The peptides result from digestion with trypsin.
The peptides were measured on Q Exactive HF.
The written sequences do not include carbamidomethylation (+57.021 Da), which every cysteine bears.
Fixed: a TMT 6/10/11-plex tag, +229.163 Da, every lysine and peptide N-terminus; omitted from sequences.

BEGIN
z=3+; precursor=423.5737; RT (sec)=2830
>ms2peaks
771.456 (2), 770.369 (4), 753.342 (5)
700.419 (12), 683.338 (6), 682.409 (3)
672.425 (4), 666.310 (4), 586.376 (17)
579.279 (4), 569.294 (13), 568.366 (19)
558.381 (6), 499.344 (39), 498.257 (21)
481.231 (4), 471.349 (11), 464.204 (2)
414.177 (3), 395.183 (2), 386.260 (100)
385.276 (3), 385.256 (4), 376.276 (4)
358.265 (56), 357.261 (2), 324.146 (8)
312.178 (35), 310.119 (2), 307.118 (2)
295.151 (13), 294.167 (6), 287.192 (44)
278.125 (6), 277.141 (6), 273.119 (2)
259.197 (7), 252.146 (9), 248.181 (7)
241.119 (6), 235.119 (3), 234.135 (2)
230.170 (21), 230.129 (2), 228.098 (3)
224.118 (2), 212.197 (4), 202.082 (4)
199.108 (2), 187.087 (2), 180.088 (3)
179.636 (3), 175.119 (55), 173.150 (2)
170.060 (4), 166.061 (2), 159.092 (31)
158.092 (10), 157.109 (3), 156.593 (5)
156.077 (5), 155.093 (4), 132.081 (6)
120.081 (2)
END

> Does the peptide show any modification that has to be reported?
Modifications to report: none.

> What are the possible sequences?
GVLSNAWHR
Certainty: near certain, 99%
Also possible: none in contention

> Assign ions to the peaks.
{"175.119": "y1", "312.178": "y2", "156.593": "y2²⁺", "498.257": "y3", "569.294": "y4", "683.338": "y5", "770.369": "y6", "287.192": "b1", "386.260": "b2", "499.344": "b3", "586.376": "b4", "700.419": "b5", "771.456": "b6", "157.109": "y1-H2O", "158.092": "y1-NH3", "294.167": "y2-H2O", "295.151": "y2-NH3", "481.231": "y3-NH3", "241.119": "y3-NH3²⁺", "666.310": "y5-NH3", "753.342": "y6-NH3", "568.366": "b4-H2O", "682.409": "b5-H2O", "259.197": "a1", "358.265": "a2", "471.349": "a3", "558.381": "a4", "672.425": "a5", "202.082": "internal SN", "273.119": "internal SNA", "324.146": "internal WH", "395.183": "internal AWH", "159.092": "imm. W", "230.170": "cleaved tag"}

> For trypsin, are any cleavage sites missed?
No missed sites.

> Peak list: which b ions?
b1, b2, b3, b4, b5 and b6.